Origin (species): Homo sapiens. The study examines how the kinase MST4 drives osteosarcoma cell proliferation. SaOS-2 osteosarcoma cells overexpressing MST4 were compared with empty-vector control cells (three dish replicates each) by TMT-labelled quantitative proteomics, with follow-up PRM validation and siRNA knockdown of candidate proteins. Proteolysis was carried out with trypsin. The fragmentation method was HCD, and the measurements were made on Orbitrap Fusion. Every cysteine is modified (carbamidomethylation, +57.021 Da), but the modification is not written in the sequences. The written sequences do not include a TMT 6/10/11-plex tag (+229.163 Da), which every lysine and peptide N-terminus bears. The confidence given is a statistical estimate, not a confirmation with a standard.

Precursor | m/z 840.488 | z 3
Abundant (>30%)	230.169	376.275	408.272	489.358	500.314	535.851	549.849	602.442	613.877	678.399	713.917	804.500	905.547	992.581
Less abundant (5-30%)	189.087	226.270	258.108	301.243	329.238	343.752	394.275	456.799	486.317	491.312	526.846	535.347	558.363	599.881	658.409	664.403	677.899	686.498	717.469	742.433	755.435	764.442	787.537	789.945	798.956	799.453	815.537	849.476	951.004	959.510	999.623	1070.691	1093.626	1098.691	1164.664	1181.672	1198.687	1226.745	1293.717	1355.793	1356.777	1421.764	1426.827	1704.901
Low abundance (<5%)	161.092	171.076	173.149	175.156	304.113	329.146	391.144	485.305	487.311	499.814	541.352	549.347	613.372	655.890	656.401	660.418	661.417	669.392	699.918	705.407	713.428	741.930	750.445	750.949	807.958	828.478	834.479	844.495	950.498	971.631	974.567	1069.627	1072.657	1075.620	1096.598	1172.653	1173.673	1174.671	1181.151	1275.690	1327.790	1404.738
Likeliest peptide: VKEPSVQEATSTSDILK 99%
Elemental formula: C102[13C]12H194N23[15N]3O36
Intensity explained: 80%
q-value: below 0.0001
Observed mass: 2518.442 Da
Explained peaks: 161.092: internal TS-CO, 171.076: internal TS-H2O, 189.087: internal TS, 230.169: tag ion, 258.108: internal QE, 301.243: a1, 304.113: internal TSD, 329.146: internal QEA, 329.238: b1, 343.752: b2^2, 376.275: y1, 391.144: internal STSD, 408.272: b3^2, 456.799: b4^2, 489.358: y2, 491.312: b5-H2O^2, 500.314: b5^2, 549.849: b6^2, 602.442: y3, 613.877: b7^2, 669.392: b8-H2O^2, 678.399: b8^2, 686.498: b2, 705.407: b9-NH3^2, 713.917: b9^2, 717.469: y4, 755.435: b10-H2O^2, 764.442: b10^2, 787.537: a3, 798.956: b11-H2O^2, 799.453: b11-H2O^2 13C, 804.500: y5, 807.958: b11^2, 815.537: b3, 834.479: parent-H2O^3, 849.476: b12-H2O^2, 905.547: y6, 950.498: b14-H2O^2, 951.004: b14-NH3^2, 959.510: b14^2, 971.631: a5, 974.567: y7-H2O, 992.581: y7, 999.623: b5, 1070.691: a6, 1075.620: y8-H2O, 1093.626: y8, 1098.691: b6, 1164.664: y9, 1226.745: b7, 1275.690: y10-H2O, 1293.717: y10, 1327.790: a8, 1355.793: b8, 1404.738: y11-NH3, 1421.764: y11, 1426.827: b9